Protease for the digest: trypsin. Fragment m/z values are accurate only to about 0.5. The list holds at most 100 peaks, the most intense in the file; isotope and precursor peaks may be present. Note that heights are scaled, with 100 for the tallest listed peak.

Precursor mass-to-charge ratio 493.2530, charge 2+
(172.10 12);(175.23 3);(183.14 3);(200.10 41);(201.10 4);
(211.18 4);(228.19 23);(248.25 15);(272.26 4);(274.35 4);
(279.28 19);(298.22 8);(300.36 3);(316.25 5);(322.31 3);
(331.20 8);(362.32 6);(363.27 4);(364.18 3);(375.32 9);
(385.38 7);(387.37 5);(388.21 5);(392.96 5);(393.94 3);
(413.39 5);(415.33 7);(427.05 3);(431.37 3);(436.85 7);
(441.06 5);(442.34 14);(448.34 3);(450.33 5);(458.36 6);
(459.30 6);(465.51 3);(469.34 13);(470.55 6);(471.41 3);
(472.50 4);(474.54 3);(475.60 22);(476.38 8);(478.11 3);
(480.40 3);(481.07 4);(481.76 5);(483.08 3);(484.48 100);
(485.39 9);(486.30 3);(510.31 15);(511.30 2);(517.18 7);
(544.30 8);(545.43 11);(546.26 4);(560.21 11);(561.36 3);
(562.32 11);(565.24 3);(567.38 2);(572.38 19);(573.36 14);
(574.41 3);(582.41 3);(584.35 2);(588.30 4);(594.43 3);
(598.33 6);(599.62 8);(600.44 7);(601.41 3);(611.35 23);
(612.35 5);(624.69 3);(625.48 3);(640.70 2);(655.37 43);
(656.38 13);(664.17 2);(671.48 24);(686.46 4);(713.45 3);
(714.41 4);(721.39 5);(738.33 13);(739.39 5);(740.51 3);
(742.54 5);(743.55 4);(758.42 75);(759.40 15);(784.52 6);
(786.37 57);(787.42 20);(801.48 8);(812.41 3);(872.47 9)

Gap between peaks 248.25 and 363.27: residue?
Spacing 115.02 -> aspartate (D), residue mass 115.03.

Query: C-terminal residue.
Lysine (K).

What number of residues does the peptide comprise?
The peptide is 8 residues long.

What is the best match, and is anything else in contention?
LNFTFDTK 99%

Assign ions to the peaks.
200.10 a2, 211.18 b2-NH3, 228.19 b2, 248.25 y2, 363.27 y3, 375.32 b3, 458.36 b4-H2O, 459.30 b4-NH3, 484.48 p-H2O^2, 510.31 y4, 511.30 y4+i, 611.35 y5, 612.35 y5+i, 721.39 b6-NH3, 738.33 b6, 739.39 b6+i, 758.42 y6, 759.40 y6+i, 872.47 y7

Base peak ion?
The peak at m/z 484.48 is the ion p-H2O^2, which here means the whole peptide after loss of water.

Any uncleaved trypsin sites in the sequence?
No, none.